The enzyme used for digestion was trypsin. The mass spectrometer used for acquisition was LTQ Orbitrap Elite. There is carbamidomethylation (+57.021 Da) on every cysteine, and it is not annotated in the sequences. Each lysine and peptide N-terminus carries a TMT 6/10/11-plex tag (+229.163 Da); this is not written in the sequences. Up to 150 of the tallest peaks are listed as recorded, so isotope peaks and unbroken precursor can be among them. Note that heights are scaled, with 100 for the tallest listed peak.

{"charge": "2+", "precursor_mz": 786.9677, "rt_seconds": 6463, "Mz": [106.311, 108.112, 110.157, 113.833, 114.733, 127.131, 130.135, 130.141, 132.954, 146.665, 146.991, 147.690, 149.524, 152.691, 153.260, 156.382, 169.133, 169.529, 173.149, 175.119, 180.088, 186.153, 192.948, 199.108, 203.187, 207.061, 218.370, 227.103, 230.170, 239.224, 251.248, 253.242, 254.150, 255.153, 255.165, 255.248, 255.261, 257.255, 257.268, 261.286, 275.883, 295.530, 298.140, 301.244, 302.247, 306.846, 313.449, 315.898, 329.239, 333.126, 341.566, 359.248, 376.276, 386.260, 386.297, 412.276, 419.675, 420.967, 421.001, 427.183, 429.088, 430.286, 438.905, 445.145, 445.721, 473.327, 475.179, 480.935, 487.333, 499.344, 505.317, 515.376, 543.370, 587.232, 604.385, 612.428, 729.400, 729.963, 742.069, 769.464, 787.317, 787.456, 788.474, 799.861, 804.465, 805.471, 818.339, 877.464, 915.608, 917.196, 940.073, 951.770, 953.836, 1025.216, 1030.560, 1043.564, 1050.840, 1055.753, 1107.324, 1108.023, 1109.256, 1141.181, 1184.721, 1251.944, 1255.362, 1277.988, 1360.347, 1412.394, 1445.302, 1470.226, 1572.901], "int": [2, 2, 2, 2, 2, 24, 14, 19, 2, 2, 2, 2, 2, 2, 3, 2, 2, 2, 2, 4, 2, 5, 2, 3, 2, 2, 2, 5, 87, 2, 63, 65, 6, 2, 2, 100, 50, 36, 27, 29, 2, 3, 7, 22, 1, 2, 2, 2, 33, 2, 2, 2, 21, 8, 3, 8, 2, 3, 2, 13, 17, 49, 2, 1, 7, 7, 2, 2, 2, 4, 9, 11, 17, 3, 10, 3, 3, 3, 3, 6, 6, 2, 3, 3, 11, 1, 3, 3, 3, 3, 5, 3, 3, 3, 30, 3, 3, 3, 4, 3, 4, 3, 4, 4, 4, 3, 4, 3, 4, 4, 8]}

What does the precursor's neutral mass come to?
Neutral mass = 2 × (m/z − 1.00728) = 1571.921 Da.

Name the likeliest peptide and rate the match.
* VTIPEAEVEK, probability 99%

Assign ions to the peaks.
reporter (127.131), reporter (130.135), reporter (130.141), whole tag (230.170), internal PEA (298.140), a1 (301.244), a1 M+1 (302.247), b1 (329.239), y1-NH3 (359.248), y1 (376.276), b2-H2O (412.276), internal PEAE (427.183), b2 (430.286), y2 (505.317), a3 (515.376), b3 (543.370), y3 (604.385), b5 (769.464), y5 (804.465), y5 M+1 (805.471), y7 (1030.560)

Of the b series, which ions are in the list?
b1, b2, b3 and b5.